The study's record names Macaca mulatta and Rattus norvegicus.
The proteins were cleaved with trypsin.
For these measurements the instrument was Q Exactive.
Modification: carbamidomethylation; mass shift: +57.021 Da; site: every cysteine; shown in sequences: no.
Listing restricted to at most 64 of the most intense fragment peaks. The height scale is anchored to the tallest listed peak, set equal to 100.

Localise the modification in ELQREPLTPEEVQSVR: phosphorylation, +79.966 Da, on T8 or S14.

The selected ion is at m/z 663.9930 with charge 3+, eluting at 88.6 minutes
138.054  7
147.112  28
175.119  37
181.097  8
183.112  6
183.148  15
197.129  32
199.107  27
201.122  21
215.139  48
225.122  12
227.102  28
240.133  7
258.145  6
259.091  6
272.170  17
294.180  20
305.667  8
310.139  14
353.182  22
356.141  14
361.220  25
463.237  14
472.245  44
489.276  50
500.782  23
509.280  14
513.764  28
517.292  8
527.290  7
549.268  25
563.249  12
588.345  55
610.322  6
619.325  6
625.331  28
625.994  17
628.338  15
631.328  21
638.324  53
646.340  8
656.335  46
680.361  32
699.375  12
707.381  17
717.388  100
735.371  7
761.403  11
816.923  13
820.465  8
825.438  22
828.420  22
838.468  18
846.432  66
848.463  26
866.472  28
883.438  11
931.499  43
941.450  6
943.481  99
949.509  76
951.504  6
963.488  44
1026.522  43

The modification sits at T8, so the peptide is ELQREPLT(ph)PEEVQSVR. What is seen for y6 at 717.388, y7 at 846.432 and y8 at 943.481 fits T8 and does not fit S14.

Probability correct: 99%
Fragment assignments: 175.12 y1, 199.11 internal EP-CO, 215.14 a2, 225.12 b2-H2O, 227.10 internal EP, 259.09 internal EE, 353.18 b3-H2O, 361.22 y3, 463.24 y8-H2O++, 472.25 y8++, 489.28 y4, 509.28 b4-H2O, 513.76 y9-H3PO4++, 527.29 b4, 588.35 y5, 628.34 a5, 631.33 precursor-H3PO4+++, 638.32 b5-H2O, 656.34 b5, 699.38 y6-H2O, 717.39 y6, 735.37 b6-H2O, 761.40 y13-H3PO4++, 825.44 y14-H3PO4++, 828.42 y7-H2O, 846.43 y7, 848.46 b7-H2O, 866.47 b7, 943.48 y8, 949.51 b8-H3PO4, 1026.52 y9-H3PO4